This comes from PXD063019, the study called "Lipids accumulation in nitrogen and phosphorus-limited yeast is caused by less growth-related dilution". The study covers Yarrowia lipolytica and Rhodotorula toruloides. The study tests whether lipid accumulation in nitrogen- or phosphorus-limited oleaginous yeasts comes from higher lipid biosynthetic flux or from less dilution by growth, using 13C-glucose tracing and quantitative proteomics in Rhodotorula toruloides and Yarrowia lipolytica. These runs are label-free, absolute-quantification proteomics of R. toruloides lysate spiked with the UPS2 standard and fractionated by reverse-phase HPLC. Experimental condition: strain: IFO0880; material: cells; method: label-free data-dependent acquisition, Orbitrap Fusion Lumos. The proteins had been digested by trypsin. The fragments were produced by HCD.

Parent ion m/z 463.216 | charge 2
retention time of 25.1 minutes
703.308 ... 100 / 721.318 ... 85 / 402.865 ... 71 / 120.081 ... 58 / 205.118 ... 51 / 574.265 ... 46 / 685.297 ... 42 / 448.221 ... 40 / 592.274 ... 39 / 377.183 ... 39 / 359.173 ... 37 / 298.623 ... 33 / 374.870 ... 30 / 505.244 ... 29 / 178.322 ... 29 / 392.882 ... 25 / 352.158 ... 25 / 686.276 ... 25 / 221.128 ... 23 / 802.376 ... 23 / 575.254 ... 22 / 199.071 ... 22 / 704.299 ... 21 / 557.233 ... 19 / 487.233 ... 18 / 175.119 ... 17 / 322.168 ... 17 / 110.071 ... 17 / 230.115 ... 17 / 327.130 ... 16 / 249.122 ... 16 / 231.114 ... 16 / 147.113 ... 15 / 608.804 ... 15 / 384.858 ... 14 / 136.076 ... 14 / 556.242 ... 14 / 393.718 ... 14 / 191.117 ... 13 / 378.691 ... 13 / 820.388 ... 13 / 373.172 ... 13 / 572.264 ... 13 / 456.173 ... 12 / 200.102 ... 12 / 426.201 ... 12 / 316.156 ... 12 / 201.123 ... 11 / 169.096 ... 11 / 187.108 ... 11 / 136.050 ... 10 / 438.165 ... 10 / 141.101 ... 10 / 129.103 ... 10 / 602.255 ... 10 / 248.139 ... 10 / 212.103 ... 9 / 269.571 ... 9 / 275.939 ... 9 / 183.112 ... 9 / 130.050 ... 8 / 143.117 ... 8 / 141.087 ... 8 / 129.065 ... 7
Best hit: FTQAGSEVS
Estimated confidence: very high
PTMs: none | Explained intensity: 51% | Bonds covered: 7 of 8 | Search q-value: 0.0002 | Precursor neutral mass: 924.417 Da | Peptide ends: one end was not made by the enzyme | Order taken from the database: F1-T2
Assignments: {"imm(F)": 120.081, "int AG": 129.065, "y2-H2O": 187.108, "int QA": 200.102, "y2": 205.118, "int TQ-H2O": 212.103, "a2": 221.128, "int TQ": 230.115, "b2-H2O": 231.114, "b2": 249.122, "b3-H2O": 359.173, "int GSEV": 373.172, "b3": 377.183, "b4": 448.221, "b5-H2O": 487.233, "b5": 505.244, "b6-H2O": 574.265, "b6-NH3": 575.254, "b6": 592.274, "b7-H2O": 703.308, "b7": 721.318, "b8-H2O": 802.376, "b8": 820.388}